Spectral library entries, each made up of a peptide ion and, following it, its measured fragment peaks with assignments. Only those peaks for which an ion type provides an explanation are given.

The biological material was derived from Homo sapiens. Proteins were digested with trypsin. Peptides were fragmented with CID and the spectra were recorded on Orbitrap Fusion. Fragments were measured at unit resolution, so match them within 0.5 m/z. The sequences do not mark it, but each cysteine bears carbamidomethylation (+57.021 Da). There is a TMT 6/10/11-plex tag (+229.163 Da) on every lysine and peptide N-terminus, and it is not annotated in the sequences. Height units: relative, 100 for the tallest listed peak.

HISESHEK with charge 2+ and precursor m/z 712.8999
(703.71,100.0) [parent-H2O 2+]
(367.19,82.8) [b(1)]
(1058.53,76.5) [y(7)]
(945.57,72.5) [y(6)]
(376.33,63.0) [y(1)]
(668.43,51.2) [a(4)]
(729.46,49.0) [y(4)]
(480.37,29.2) [b(2)]
(1049.53,25.9) [b(7)]
(920.46,22.8) [b(6)]
(642.55,20.0) [y(3)]
(505.42,18.4) [y(2)]
(892.51,15.1) [a(6)]
(567.31,13.1) [b(3)]
(730.50,12.5) [y(4) M+1]
ID confidence: almost certain, 99%